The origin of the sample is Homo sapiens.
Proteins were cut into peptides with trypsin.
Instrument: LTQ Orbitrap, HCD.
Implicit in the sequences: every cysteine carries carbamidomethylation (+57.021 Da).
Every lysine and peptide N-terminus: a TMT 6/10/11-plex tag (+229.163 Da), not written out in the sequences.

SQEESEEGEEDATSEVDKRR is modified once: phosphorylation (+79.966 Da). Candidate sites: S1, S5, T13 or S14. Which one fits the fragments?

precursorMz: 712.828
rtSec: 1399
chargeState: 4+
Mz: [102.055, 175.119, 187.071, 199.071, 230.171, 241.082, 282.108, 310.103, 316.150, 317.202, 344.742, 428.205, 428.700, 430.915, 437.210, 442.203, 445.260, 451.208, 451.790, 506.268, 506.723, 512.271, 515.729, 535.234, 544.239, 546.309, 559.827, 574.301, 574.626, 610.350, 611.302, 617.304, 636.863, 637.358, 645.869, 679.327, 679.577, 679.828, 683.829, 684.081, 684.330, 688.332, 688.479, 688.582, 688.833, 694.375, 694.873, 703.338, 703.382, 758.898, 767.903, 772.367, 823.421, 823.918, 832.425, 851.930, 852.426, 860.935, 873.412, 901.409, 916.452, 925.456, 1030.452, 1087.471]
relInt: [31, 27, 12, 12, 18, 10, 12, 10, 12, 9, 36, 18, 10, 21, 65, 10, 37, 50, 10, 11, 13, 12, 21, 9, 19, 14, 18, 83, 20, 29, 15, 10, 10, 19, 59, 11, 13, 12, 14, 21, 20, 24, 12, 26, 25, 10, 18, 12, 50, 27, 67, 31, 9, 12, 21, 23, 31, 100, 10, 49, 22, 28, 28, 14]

The modification lies on S5, hence SQEES(ph)EEGEEDATSEVDKRR. Fits S5, not S1: b1 at 317.202 and b2 at 445.260. Take y9++ at 645.869, y11++ at 767.903 and y13++ at 860.935: this evidence fits S5 and not T13. y9++ at 645.869, y11++ at 767.903 and y13++ at 860.935 can be explained by S5 but not by S14.

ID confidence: 99%
Interpreted peaks: 175.119 (y1), 688.479 (y3), 344.742 (y3++), 451.790 (y5++), 559.827 (y7++), 610.350 (y8++), 645.869 (y9++), 430.915 (y9+++), 703.382 (y10++), 767.903 (y11++), 512.271 (y11+++), 832.425 (y12++), 860.935 (y13++), 925.456 (y14++), 617.304 (y14+++), 317.202 (b1), 445.260 (b2), 574.301 (b3), 636.863 (y9-H2O++), 637.358 (y9-NH3++), 694.375 (y10-H2O++), 694.873 (y10-NH3++), 758.898 (y11-H2O++), 823.421 (y12-H2O++), 823.918 (y12-NH3++), 851.930 (y13-H2O++), 852.426 (y13-NH3++), 916.452 (y14-H2O++), 772.367 (b5-H3PO4), 901.409 (b6-H3PO4), 1030.452 (b7-H3PO4), 1087.471 (b8-H3PO4), 546.309 (a3), 688.332 (precursor-H3PO4++++), 187.071 (int(EG)), 316.150 (int(SEV)), 102.055 (imm(E)), 230.171 (cleaved tag), 688.582 (precursor-H3PO4++++ M+1), 688.833 (precursor-H3PO4++++ M+2)